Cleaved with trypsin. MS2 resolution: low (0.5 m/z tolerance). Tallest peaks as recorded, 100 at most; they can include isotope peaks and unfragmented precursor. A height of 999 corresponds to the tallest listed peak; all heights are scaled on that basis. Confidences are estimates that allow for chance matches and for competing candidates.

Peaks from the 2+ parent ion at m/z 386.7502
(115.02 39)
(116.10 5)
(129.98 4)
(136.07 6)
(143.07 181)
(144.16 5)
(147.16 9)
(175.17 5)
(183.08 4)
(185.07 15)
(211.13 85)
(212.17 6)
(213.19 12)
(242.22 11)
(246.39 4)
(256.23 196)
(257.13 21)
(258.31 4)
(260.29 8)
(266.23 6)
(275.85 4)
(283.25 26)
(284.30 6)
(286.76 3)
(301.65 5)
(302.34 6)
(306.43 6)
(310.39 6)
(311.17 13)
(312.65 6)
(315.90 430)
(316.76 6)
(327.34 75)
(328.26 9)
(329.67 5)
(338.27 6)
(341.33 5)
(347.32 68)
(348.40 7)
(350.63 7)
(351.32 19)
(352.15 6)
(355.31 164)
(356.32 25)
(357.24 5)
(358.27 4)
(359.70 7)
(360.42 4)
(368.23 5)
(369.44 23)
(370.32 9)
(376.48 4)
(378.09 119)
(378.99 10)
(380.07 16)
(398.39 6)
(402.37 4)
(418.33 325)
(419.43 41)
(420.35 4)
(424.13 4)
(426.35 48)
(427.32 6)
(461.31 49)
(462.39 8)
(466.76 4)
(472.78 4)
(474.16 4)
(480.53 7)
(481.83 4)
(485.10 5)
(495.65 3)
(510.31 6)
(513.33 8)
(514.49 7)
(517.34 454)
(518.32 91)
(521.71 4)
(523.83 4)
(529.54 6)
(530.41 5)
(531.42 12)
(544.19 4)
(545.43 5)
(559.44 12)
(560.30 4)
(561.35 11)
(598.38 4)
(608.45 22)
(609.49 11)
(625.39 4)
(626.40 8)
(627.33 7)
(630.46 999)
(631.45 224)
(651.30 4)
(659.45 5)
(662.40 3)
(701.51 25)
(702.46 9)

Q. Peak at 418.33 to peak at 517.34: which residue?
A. The two peaks differ by 99.01; this matches valine (V), residue mass 99.07.

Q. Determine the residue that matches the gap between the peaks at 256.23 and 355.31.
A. Measured gap 99.08 versus residue mass 99.07: a match to valine (V).

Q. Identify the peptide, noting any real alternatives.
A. AALVASIK
Confidence in the match: very high

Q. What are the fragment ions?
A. 115.02 -> a2, 143.07 -> b2, 256.23 -> b3, 315.90 -> y6^2, 327.34 -> a4, 347.32 -> y3, 355.31 -> b4, 356.32 -> b4 iso1, 378.09 -> prec-H2O^2, 418.33 -> y4, 419.43 -> y4 iso1, 426.35 -> b5, 427.32 -> b5 iso1, 517.34 -> y5, 518.32 -> y5 iso1, 608.45 -> b7-H2O, 609.49 -> b7-H2O iso1, 630.46 -> y6, 631.45 -> y6 iso1, 701.51 -> y7, 702.46 -> y7 iso1